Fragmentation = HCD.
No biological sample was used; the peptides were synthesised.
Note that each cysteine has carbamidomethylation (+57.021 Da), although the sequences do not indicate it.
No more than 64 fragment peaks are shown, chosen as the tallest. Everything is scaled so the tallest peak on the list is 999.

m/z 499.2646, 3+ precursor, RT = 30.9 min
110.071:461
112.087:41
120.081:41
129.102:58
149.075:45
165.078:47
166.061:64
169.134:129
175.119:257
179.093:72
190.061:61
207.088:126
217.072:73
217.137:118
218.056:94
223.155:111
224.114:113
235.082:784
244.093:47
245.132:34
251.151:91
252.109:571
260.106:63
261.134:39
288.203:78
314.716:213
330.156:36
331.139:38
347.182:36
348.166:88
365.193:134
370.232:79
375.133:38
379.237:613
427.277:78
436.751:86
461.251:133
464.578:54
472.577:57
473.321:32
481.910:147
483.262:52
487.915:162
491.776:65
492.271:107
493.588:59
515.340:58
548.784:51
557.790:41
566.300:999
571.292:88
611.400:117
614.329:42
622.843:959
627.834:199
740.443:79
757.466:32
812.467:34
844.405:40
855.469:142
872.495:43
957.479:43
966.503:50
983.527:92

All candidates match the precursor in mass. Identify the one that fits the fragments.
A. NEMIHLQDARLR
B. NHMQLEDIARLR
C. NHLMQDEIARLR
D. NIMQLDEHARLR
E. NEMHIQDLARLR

C, i.e. NHLMQDEIARLR.

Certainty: 0.99
Ions assigned: imm(H) (110.071); imm(R-17) (112.087); y1 (175.119); internal-LM-28 (217.137); internal-HL-28 (223.155); a2 (224.114); b2-17 (235.082); internal-QD (244.093); internal-LM (245.132); internal-HL (251.151); b2 (252.109); internal-MQ (260.106); y2 (288.203); y5^2 (314.716); b3-18 (347.182); b3-17 (348.166); b3 (365.193); y6-18^2 (370.232); internal-MQD (375.133); y6^2 (379.237); y3-17 (427.277); y7^2 (436.751); y11^3 (461.251); y8-18^2 (491.776); y8-17^2 (492.271); prec-17^3 (493.588); y4 (515.340); y9-17^2 (557.790); y9^2 (566.300); y5-17 (611.400); y10-17^2 (614.329); y10^2 (622.843); y6-17 (740.443); y6 (757.466); y7-17 (855.469); y7 (872.495); y8-17 (983.527)